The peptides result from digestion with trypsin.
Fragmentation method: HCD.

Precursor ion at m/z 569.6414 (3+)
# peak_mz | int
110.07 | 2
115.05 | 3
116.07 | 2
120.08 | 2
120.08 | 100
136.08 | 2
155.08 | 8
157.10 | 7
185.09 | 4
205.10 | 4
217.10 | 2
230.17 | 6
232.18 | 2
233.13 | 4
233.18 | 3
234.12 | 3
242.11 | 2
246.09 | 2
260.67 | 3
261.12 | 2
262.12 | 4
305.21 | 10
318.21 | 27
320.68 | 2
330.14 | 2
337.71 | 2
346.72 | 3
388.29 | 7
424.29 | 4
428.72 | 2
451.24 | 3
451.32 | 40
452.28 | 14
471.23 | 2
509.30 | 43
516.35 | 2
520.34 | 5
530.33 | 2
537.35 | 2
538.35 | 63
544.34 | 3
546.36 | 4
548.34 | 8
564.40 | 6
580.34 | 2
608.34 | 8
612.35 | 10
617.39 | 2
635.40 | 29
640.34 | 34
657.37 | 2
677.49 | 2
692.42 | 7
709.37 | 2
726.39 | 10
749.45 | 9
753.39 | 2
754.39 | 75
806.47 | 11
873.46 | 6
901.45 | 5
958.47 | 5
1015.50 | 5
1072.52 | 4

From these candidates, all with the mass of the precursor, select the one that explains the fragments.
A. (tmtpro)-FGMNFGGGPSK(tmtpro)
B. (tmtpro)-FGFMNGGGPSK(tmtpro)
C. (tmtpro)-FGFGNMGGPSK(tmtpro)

A

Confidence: 99%
Fragment annotation: 451.32 is y1 | 538.35 is y2 | 635.40 is y3 | 318.21 is y3^2 | 692.42 is y4 | 346.72 is y4^2 | 749.45 is y5 | 806.47 is y6 | 452.28 is b1 | 509.30 is b2 | 640.34 is b3 | 754.39 is b4 | 901.45 is b5 | 958.47 is b6 | 1015.50 is b7 | 1072.52 is b8 | 520.34 is y2-H2O | 260.67 is y2-H2O^2 | 617.39 is y3-H2O | 337.71 is y4-H2O^2 | 424.29 is a1 | 612.35 is a3 | 726.39 is a4 | 873.46 is a5 | 115.05 is GG internal | 155.08 is GP internal | 157.10 is PS-CO internal | 185.09 is PS internal | 205.10 is FG internal | 234.12 is NF-CO internal | 242.11 is GPS internal | 246.09 is MN internal | 262.12 is NF internal | 120.08 is F immonium | 305.21 is whole tag